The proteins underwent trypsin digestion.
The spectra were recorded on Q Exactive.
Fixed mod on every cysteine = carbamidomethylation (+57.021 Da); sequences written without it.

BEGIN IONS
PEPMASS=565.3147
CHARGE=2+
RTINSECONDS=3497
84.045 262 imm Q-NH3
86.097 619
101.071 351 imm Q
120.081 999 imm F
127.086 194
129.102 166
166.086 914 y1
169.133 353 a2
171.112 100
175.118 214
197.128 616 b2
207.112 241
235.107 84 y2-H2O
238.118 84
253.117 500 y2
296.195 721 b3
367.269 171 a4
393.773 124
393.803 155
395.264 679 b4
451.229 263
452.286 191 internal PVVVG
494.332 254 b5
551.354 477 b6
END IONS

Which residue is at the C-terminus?
Residue: phenylalanine (F).

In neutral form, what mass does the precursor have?
1128.615 Da, found by subtracting 1.00728 from the m/z and multiplying the difference by 2.

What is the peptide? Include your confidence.
1. VPVVVGPTQSF - secure